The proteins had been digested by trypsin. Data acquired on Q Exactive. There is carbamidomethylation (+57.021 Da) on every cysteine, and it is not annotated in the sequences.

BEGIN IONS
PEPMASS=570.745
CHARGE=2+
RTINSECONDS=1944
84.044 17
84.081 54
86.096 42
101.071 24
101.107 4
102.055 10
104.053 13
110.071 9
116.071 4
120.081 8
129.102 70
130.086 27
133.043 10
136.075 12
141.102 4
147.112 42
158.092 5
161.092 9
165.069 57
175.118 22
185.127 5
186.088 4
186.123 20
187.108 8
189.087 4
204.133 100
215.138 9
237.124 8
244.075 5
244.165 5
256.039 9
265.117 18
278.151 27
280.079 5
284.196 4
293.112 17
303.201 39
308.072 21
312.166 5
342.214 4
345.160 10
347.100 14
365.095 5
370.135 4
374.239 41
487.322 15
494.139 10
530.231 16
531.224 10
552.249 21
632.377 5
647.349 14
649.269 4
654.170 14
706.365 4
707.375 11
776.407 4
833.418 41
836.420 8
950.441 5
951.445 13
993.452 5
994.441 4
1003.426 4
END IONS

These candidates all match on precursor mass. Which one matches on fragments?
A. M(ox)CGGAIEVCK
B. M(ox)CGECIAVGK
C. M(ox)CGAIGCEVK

Choice B, M(ox)CGECIAVGK. Count of matched b and y ions: 6 for A, 14 for B and 6 for C.

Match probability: 99%
Explained peaks:
mz,ion
84.044,imm E-H2O
84.081,imm K-NH3
86.096,imm L/I
101.107,imm K
102.055,imm E
104.053,imm M
129.102,y1-H2O+
130.086,y1-NH3+
133.043,imm C(cam)
147.112,y1+
185.127,internal-IA
186.123,y2-H2O+
187.108,y2-NH3+
204.133,y2+
244.075,b2-CH4SO+
244.165,y5++
280.079,a2+
284.196,internal-IAV
303.201,y3+
308.072,b2+
345.160,internal-CIA
347.100,internal-CGE
365.095,b3+
374.239,y4+
487.322,y5+
494.139,b4+
647.349,y6+
654.170,b5+
776.407,y7+
833.418,y8+
993.452,y9+